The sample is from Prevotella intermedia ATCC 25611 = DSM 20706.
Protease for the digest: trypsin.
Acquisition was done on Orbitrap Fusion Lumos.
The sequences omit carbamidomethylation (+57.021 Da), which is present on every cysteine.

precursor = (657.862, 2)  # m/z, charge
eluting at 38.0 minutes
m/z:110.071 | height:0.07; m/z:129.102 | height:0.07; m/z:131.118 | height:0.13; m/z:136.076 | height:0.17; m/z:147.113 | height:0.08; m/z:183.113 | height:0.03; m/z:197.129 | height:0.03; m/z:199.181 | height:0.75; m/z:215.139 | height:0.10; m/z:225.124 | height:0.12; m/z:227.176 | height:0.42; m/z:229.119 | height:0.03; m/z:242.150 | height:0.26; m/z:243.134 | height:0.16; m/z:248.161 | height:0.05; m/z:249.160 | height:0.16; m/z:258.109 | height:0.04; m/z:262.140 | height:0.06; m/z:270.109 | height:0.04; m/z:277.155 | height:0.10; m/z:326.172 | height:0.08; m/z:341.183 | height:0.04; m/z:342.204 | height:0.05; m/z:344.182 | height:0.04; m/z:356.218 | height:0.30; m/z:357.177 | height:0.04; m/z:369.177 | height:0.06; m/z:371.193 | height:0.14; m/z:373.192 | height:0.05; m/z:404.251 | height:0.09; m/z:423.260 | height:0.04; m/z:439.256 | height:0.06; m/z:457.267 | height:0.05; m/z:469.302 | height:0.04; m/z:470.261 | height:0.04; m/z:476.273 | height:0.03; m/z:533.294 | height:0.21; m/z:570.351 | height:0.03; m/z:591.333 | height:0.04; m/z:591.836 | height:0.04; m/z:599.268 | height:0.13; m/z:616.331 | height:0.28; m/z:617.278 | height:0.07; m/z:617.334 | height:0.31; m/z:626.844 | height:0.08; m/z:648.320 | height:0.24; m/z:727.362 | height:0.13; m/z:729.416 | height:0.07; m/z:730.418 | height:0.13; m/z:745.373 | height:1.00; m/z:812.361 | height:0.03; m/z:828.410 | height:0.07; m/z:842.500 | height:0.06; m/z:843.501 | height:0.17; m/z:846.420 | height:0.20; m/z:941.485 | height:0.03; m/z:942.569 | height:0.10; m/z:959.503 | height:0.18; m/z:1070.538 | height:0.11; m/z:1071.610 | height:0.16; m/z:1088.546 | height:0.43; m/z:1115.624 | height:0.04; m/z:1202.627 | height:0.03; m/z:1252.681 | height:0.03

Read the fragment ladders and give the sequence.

Neutral precursor mass: 1313.709 Da, from m/z 657.862 at charge 2+.

y ladder (C-terminus first), start = water + proton (19.018):
y1 147.113: +128.095 = K
y2 262.140: +115.027 = D
y4 476.273: +214.133 = a gap that may be L/I + T (this step gives no order)
y5 533.294: +57.021 = G
y6 648.320: +115.026 = perhaps D
y7 745.373: +97.053 = P
y8 846.420: +101.047 = T
y9 959.503: +113.083 = L/I
y10 1088.546: +129.043 = E
Whole peptide (MH+) minus the last y ion: 226.17 = perhaps L/I + L/I

Reading the b ions from the N-terminus, with a proton (1.007) as the start:
b2 227.176: +226.169 = perhaps L/I + L/I
b3 356.218: +129.042 = E
b4 469.302: +113.084 = L/I
b5 570.351: +101.049 = T

The steps fix <gap 226.169>ELTP<gap 115.026>G<gap 214.133>DK, where a mass stands for residues that they leave open. Leu and Ile weigh the same, so both are written L.

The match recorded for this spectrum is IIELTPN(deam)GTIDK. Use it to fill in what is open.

226.169: II, 226.168 by calculation
115.026: N(deam), 115.027 by calculation
214.133: TI, 214.132 by calculation
Peptide mass: 1313.708 Da (calculated).

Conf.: 99%
Annotated peaks: 147.11 y1, 262.14 y2, 476.27 y4, 533.29 y5, 648.32 y6, 745.37 y7, 373.19 y7^2+, 846.42 y8, 959.50 y9, 1088.55 y10, 227.18 b2, 356.22 b3, 469.30 b4, 570.35 b5, 129.10 y1-H2O, 727.36 y7-H2O, 828.41 y8-H2O, 1070.54 y10-H2O, 199.18 a2, 197.13 LT-H2O internal, 215.14 LT internal, 225.12 IE-H2O internal, 229.12 ID internal, 243.13 IE internal, 270.11 PN(deam)G internal, 326.17 ELT-H2O internal, 344.18 ELT internal, 457.27 IELT internal, 599.27 PN(deam)GTID internal